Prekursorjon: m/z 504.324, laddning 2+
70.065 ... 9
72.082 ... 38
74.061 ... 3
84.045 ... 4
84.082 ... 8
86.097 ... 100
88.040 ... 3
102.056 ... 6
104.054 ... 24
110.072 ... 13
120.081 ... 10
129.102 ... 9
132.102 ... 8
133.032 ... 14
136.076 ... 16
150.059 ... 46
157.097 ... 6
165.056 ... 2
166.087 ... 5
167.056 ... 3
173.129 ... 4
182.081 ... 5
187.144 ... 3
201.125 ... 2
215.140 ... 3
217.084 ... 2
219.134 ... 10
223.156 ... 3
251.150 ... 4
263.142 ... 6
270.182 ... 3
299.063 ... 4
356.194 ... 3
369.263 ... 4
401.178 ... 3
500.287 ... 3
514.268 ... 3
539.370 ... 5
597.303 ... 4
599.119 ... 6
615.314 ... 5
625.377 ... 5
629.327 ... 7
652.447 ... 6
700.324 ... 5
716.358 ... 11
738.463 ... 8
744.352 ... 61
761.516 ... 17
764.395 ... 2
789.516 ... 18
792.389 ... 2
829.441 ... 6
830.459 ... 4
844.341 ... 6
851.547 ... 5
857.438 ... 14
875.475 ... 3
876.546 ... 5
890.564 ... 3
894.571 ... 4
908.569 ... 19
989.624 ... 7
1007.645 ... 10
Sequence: VGLLRLHSL - almost certain
Chemical formula: C46H82N14O11 | Calculated mass: 1006.6287 Da | Share of listed intensity explained: 45% | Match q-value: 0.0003 | Source protein: Eukaryotic translation initiation factor 3 subunit L (EIF3L, Q9Y262) | Species: Homo sapiens | Precursor neutral mass: 1006.633 Da | Residues the ladder does not order: none
Peak labels: imm. L/I at 86.097; imm. V at 72.082; y8 at 908.569; b7 at 789.516; a7 at 761.516; imm. H at 110.072; y2 at 219.134; a2 at 129.102; y1 at 132.102; y6 at 738.463; b6 at 652.447; b2 at 157.097; y7 at 851.547; b8 at 876.546; y5 at 625.377; b5 at 539.370; int LH at 251.150; b3 at 270.182; y3 at 356.194; int LH-CO at 223.156; y8-H2O at 890.564; y2-H2O at 201.125

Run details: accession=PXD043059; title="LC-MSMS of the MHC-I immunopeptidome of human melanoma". organism=Homo sapiens. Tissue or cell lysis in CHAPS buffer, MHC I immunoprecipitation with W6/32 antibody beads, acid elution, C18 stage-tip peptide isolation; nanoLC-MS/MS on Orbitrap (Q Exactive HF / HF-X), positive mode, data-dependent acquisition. Sample details: extract: MHC class I immunoprecipitated peptides. Enzyme field: none; sample not digested.